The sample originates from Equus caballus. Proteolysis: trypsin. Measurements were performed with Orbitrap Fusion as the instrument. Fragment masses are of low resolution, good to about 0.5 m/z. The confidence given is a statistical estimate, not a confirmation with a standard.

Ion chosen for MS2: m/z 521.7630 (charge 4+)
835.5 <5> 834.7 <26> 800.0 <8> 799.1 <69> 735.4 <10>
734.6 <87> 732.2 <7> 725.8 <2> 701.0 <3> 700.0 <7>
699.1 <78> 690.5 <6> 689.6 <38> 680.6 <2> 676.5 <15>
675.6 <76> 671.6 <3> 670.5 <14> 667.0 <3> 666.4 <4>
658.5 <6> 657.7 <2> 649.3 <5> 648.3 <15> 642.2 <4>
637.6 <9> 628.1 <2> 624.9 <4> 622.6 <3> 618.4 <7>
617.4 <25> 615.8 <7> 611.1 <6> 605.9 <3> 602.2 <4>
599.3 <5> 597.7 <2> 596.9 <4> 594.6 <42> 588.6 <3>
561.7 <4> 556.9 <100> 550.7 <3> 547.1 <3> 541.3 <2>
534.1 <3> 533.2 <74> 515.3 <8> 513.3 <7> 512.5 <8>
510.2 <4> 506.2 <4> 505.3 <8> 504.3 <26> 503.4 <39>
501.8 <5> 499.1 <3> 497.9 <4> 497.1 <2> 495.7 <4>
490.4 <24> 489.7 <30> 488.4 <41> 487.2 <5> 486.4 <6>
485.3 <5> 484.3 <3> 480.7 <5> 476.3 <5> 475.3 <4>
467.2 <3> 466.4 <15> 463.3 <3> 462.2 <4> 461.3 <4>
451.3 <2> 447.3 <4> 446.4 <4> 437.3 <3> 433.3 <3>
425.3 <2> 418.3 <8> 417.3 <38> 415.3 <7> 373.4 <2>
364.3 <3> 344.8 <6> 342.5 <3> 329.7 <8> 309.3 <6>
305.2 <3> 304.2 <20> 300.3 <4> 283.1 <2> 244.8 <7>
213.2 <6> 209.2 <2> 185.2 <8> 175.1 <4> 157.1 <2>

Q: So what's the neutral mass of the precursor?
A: The m/z less the proton mass (1.00728), all multiplied by 4, is 2083.023 Da.

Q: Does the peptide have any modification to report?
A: No modification to report.

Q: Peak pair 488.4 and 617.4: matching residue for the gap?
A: It works out to 129.0, which fits glutamate (E) (residue mass 129.0).

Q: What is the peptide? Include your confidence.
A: LTSDAEKESVMMFGRNLR (near certain)

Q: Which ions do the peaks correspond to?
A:
y(14)^3: 556.9
y(12)^2: 734.6
y(13)^3: 533.2
y(13)^2: 799.1
b(5): 488.4
b(4): 417.3
y(14)^2: 834.7
b(6): 617.4
y(12)^3: 490.4
y(11)^2: 670.5
b(17)^3: 637.6
b(4)+i: 418.3
b(6)+i: 618.4
y(1): 175.1